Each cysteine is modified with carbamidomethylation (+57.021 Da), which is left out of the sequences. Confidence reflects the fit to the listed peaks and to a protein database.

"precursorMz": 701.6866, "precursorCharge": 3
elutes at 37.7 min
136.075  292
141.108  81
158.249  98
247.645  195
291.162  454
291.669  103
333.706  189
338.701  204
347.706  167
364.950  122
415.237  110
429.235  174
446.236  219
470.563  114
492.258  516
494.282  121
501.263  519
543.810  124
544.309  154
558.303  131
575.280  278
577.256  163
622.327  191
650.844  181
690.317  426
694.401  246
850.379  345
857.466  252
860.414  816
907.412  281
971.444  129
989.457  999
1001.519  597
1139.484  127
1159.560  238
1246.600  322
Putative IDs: {"RISHSLYSGIEGLDESPSR": "99%"}
Modifications: none; Elemental formula: C89H143N27O32; Precursor error: -0.6 ppm; Matched intensity: 73%; Bonds covered: 11 of 18; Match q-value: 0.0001; From protein: Partitioning defective 3 homolog (PARD3, Q8TEW0); Residues whose order the peaks leave open: R1-H4, L13-D14, S16-R19
Matched peaks:
mz,ion
989.457,y9
860.414,y8
1001.519,b9
501.263,b9(2+)
492.258,b9-H2O(2+)
291.162,b5(2+)
1246.600,y12
136.075,imm Y
575.280,y5
857.466,b7
694.401,b6
1159.560,y11
446.236,y4
338.701,b6-H2O(2+)
247.645,b4(2+)
622.327,b11(2+)
650.844,b12(2+)
429.235,b7(2+)
347.706,b6(2+)
971.444,y9-H2O
494.282,b4

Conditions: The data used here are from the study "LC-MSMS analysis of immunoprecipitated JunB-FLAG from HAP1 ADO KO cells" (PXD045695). The sample was taken from Homo sapiens. Recorded for this sample: strain: HAP1; material: cells; genotype: ADO knockout, transfected with JUNB-FLAG plasmid; health: chronic myelogenous leukemia derived cell line; treatment: non-targeting control siRNA; dose: 25 nM siRNA; medium: IMDM; extract: JUNB-FLAG immunoprecipitation (Flag-Trap), Arg-C digest. Which instrument and fragmentation? Orbitrap Eclipse and HCD.